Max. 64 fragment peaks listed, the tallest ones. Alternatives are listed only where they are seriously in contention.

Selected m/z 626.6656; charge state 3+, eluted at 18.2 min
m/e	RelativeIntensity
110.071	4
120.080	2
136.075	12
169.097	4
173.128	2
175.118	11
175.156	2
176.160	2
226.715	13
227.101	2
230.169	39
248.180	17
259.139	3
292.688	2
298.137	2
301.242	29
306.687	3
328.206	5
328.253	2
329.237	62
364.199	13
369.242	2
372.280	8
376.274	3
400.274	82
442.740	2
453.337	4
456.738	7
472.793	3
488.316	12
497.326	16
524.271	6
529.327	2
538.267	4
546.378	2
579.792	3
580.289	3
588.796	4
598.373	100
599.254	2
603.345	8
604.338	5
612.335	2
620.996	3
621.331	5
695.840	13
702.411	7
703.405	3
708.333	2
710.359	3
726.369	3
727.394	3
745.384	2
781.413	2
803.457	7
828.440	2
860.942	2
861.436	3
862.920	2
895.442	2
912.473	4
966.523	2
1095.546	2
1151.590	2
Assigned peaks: y(1) (175.118); y(4) (488.316); y(5) (603.345); y(6) (702.411); y(7) (803.457); y(8) (966.523); y(10) (1151.590); b(3)(2+) (306.687); b(4) (727.394); b(4)(2+) (364.199); b(6) (912.473); b(6)(2+) (456.738); b(7)(2+) (538.267); b(8)(2+) (588.796); b(10)(2+) (695.840); b(11)(2+) (745.384); y(2)-NH3 (259.139); b(4)-NH3 (710.359); b(6)-NH3 (895.442); b(8)-H2O(2+) (579.792); b(8)-NH3(2+) (580.289); prec-NH3(3+) (620.996); imm. Y (136.075); tag ion (230.169); y(5)+i (604.338); prec-NH3(3+)+i (621.331); y(6)+i (703.405)
Best hit: (+229.16)-RPEDANYTVDVLTR
Match confidence: 0.99
Could also be: nothing close
Chemical formula: C78[13C]4H133N22[15N]O27 | Theoretical neutral mass: 1876.9846 Da | Error: -5.1 ppm | Intensity explained: 31% | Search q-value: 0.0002 | Neutral mass: 1876.975 Da

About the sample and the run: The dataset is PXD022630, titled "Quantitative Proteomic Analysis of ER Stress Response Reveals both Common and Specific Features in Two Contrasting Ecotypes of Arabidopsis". Taxon: Arabidopsis thaliana. Peptides were generated by digestion with trypsin. Fragmentation: HCD; instrument: Q Exactive.